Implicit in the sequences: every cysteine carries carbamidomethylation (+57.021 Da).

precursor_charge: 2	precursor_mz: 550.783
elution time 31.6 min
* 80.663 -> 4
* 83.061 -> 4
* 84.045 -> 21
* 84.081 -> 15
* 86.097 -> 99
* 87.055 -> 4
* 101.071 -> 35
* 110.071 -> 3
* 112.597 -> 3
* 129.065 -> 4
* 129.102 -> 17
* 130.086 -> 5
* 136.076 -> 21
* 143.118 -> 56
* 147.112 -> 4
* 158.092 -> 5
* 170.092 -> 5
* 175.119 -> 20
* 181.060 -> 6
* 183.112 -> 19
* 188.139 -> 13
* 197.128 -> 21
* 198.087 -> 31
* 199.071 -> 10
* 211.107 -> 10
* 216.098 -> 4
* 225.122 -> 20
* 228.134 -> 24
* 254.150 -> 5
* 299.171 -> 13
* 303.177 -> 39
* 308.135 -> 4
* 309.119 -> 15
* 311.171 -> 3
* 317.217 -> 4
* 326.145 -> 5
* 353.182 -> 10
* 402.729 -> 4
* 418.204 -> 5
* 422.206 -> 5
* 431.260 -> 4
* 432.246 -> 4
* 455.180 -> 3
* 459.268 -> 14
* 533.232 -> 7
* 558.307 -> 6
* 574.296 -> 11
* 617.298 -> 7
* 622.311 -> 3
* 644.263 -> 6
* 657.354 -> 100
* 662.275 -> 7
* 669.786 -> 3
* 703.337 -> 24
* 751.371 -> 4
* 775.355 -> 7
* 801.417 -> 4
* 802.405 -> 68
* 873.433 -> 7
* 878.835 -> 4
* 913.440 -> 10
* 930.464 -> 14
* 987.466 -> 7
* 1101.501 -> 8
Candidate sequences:
1) LNTDPENGLK - confident, 99%
Modified residues: none; Elemental formula: C46H77N13O18; Share of listed intensity explained: 35%; Bonds covered: 6 of 9; Protein match: Sodium/potassium-transporting ATPase subunit alpha (G4VGA5); Residues: 49-58; Taxon: Schistosoma mansoni; Precursor neutral mass: 1099.551 Da; Residues the ladder does not order: T3-D4, P5-E6, G8-L9
Interpreted peaks:
- 84.045: immonium E-H2O
- 84.081: immonium K-NH3
- 86.097: immonium L/I
- 87.055: immonium N
- 129.102: y1-H2O+
- 130.086: y1-NH3+
- 147.112: y1+
- 211.107: b2-NH3+
- 228.134: b2+
- 311.171: b3-H2O+
- 317.217: y3+
- 431.260: y4+
- 657.354: y6+
- 873.433: y8+
- 987.466: y9+

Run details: Species: Schistosoma mansoni. Protease for the digest: trypsin. Spectra were acquired on Q Exactive HF.